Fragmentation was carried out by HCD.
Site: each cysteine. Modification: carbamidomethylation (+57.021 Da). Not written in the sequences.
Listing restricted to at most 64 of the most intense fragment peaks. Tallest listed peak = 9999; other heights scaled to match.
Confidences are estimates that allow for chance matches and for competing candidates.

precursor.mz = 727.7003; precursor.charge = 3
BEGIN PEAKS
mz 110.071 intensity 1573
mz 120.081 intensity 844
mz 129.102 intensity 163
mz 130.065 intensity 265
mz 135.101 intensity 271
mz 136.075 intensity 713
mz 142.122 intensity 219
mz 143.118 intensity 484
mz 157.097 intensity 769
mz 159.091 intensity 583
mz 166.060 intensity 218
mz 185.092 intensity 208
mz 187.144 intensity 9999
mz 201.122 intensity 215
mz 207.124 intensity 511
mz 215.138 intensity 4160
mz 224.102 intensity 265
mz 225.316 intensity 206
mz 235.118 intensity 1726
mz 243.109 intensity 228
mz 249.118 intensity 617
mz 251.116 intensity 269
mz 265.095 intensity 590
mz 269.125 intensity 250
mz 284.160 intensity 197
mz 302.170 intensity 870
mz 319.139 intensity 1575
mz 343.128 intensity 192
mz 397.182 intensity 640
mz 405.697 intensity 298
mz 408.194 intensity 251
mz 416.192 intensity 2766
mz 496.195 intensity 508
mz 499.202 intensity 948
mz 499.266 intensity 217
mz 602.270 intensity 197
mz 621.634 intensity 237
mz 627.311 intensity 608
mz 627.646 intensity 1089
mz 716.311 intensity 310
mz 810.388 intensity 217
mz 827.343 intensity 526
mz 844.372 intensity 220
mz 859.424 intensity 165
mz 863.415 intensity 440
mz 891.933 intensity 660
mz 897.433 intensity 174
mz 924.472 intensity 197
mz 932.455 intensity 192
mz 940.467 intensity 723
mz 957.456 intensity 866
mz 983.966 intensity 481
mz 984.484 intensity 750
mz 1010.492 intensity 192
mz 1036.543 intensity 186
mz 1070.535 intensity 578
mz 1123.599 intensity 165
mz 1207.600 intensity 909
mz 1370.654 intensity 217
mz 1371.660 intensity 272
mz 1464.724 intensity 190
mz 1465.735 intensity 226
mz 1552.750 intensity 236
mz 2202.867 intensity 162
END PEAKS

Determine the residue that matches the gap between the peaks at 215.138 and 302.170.
It works out to 87.032, which fits serine (S) (residue mass 87.032).

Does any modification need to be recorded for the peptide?
Nope.

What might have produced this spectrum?
TLSPGNQLYHLIQNWPHY
Certainty: very high

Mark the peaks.
y2+ 319.14, y3+ 416.19, y4+ 602.27, y5+ 716.31, y6+ 844.37, y7+ 957.46, y8+ 1070.54, y9+ 1207.60, y10+ 1370.65, y13++ 863.42, y14++ 891.93, y15++ 940.47, y15+++ 627.31, y16++ 983.97, b2+ 215.14, b3+ 302.17, y6-NH3+ 827.34, b3-H2O+ 284.16, a2+ 187.14, SP-CO internal 157.10, SP internal 185.09, LS internal 201.12, PH-CO internal 207.12, PH internal 235.12, NQ internal 243.11, PGN internal 269.13, PGNQ internal 397.18, imm H 110.07, imm Y 136.08, imm W 159.09, y15+++ isotope 627.65, y10+ isotope 1371.66